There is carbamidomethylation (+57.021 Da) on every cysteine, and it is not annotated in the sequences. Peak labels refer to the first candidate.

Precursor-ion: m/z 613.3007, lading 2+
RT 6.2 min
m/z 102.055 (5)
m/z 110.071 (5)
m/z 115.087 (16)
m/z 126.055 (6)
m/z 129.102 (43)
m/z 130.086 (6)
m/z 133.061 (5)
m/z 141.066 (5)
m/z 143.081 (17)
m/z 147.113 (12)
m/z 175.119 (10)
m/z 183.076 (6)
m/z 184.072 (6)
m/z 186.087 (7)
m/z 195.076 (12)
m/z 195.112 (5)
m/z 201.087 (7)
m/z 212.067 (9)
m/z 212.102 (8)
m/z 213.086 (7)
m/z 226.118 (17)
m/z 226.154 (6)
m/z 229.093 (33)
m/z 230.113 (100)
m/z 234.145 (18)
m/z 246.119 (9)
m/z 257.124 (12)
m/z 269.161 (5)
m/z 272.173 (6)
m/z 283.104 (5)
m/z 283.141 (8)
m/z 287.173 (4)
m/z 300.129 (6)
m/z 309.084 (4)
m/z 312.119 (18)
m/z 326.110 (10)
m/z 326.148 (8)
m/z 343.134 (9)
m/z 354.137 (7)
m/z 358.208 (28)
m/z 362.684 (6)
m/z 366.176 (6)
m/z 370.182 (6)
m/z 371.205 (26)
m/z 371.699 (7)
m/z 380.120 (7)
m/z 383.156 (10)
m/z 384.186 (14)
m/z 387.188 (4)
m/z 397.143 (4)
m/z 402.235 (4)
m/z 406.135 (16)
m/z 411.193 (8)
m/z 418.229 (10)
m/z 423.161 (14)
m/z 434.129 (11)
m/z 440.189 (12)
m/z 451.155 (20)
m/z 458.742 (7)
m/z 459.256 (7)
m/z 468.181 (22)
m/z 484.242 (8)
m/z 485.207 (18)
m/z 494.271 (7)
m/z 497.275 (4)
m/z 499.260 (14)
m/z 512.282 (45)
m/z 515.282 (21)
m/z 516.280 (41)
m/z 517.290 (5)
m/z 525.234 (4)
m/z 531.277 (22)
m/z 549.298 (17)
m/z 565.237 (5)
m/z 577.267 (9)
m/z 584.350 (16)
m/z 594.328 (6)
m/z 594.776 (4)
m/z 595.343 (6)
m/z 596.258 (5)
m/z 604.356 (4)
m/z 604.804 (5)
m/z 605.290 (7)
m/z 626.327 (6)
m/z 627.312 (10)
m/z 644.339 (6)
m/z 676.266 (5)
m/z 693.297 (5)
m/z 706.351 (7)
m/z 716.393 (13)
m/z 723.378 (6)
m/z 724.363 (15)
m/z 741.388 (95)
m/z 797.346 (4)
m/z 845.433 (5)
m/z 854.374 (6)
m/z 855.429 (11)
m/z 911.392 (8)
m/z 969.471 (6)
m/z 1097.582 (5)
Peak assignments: 133.061 -> y1 | 230.113 -> y2 | 358.208 -> y3 | 459.256 -> y4 | 516.280 -> y5 | 644.339 -> y6 | 741.388 -> y7 | 855.429 -> y8 | 969.471 -> y9 | 143.081 -> b2 | 257.124 -> b3 | 485.207 -> b5 | 212.102 -> y2-18 | 213.086 -> y2-17 | 626.327 -> y6-18 | 627.312 -> y6-17 | 723.378 -> y7-18 | 724.363 -> y7-17 | 362.684 -> y7-17^2+ | 354.137 -> b4-17 | 468.181 -> b5-17 | 565.237 -> b6-17 | 693.297 -> b7-17 | 115.087 -> a2 | 186.087 -> internal AN | 226.118 -> internal PQ | 226.154 -> internal KP | 229.093 -> internal NN | 269.161 -> internal GTK-18 | 283.141 -> internal PQG | 287.173 -> internal GTK | 300.129 -> internal ANN | 326.148 -> internal NNP | 343.134 -> internal NNN | 384.186 -> internal PQGT | 440.189 -> internal NNNP | 512.282 -> internal PQGTK
Proposed peptides:
1) AANNNPQGTKPN	99%
Calculated mass: 1224.5847 Da; Intensity explained: 52%; Bonds covered: 10 of 11; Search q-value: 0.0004; Precursor neutral mass: 1224.587 Da; Order not shown by the fragments: none

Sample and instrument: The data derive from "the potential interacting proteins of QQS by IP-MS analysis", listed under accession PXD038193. Species: Arabidopsis thaliana. Conditions of this sample: material: anthers; time: flower stage 12-15; genotype: QQS overexpression (35S:QQS-GFP); extract: anti-GFP immunoprecipitation. Digest: trypsin. Instrument: LTQ (fragmentation by HCD).